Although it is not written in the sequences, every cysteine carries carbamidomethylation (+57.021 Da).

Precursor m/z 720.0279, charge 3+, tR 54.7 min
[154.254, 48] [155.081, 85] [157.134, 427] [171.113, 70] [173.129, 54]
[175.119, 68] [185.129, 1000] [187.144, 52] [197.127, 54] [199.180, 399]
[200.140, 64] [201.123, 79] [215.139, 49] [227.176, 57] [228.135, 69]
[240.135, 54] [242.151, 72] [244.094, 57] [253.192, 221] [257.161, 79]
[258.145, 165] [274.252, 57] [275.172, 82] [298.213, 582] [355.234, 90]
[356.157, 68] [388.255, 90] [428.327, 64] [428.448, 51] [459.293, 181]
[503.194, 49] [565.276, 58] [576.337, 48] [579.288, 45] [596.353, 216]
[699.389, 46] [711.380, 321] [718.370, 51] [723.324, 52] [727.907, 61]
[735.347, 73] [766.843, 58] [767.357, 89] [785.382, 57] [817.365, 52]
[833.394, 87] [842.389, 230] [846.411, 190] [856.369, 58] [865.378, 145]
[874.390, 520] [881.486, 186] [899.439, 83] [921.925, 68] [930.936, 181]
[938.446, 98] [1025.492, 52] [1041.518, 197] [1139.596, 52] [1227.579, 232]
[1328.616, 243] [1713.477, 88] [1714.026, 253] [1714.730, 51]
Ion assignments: 275.17 [y2 +QK]; 388.26 [y3 +L]; 459.29 [y4 +A]; 596.35 [y5 +H]; 711.38 [y6 +D]; 881.49 [y8 +AV]; 1041.52 [y9 +C]; 1227.58 [y11 +GE]; 1328.62 [y12 +T]; 766.84 [y14 2+ +GM[Oxidation]]; 817.37 [y15 2+ +T]; 874.39 [y17 2+ +GG]; 930.94 [y18 2+ +I]; 185.13 [b2 +IA]; 298.21 [b3 +I]; 257.16 [y2-H2O]; 258.15 [y2-NH3]; 842.39 [y17-CH4SO 2+]; 865.38 [y17-H2O 2+]; 921.93 [y18-H2O 2+]; 157.13 [a2]; 171.11 [internal-IG]; 199.18 [internal-II-CO]; 227.18 [internal-II]; 228.14 [internal-IGG]; 242.15 [internal-LQ]; 355.23 [internal-AIIG]
Assignment: IAIIGGTGM[Oxidation]TGECAVDHALQK (near certain)
Modifications: oxidation on M9; Calculated mass: 2157.0558 Da; Cleavages seen: 14 of 20; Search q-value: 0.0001; From protein: TA01656p1 (BVR, Q9VH72); Species: Drosophila melanogaster; Precursor neutral mass: 2157.062 Da; Residues whose order the peaks leave open: I1-A2, G8-M9, G11-E12, A14-V15, Q20-K21

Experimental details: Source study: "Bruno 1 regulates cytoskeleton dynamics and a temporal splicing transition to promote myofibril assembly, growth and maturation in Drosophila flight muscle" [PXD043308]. The sample was obtained from Drosophila melanogaster. Conditions of this sample: material: flight muscle. enzyme=trypsin. Fragmentation: HCD; instrument: Q Exactive HF.